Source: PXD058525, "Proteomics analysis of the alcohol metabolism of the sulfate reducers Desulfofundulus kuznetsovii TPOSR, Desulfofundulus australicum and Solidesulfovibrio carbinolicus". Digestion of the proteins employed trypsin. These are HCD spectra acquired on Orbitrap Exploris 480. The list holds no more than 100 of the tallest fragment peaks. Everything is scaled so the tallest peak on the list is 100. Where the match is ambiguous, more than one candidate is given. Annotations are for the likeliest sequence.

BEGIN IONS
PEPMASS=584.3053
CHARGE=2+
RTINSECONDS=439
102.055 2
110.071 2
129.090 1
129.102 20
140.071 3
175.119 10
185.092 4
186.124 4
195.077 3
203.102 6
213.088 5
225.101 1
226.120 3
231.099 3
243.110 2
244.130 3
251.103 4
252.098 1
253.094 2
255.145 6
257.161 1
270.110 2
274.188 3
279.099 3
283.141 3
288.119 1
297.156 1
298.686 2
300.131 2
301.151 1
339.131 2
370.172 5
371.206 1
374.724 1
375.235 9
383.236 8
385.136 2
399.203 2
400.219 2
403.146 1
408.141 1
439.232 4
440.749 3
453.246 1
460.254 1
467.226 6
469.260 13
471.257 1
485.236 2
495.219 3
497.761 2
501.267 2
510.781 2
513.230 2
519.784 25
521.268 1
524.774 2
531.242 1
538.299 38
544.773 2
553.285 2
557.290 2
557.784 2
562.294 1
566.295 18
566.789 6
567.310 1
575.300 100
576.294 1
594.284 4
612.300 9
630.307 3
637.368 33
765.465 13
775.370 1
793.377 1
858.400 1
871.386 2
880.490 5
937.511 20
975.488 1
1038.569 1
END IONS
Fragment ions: 175.119 y1 +R; 274.188 y2 +V; 375.235 y3 +T; 538.299 y4 +Y; 637.368 y5 +V; 765.465 y6 +K; 383.236 y6++; 880.490 y7 +D; 440.749 y7++; 937.511 y8 +G; 469.260 y8++; 1038.569 y9 +T; 519.784 y9++; 231.099 b2 +ET; 288.119 b3 +G; 403.146 b4 +D; 531.242 b5 +K; 630.307 b6 +V; 793.377 b7 +Y; 257.161 y2-NH3; 521.268 y4-NH3; 374.724 y6-NH3++; 460.254 y8-H2O++; 510.781 y9-H2O++; 213.088 b2-H2O; 270.110 b3-H2O; 385.136 b4-H2O; 513.230 b5-H2O; 612.300 b6-H2O; 775.370 b7-H2O; 975.488 b9-H2O; 102.055 a1; 203.102 a2; 575.300 prec-H2O++; 244.130 int. DK; 301.151 int. GDK; 400.219 int. GDKV
Proposed peptide: ETGDKVYTVR, 0.99
Modified residues: none
Theoretical neutral mass: 1166.5932 Da
Error: +2.5 ppm
Bond coverage: 9 of 9
Measured neutral mass: 1166.596 Da
Specificity: one end was not made by the enzyme
Stretches of unproven order: none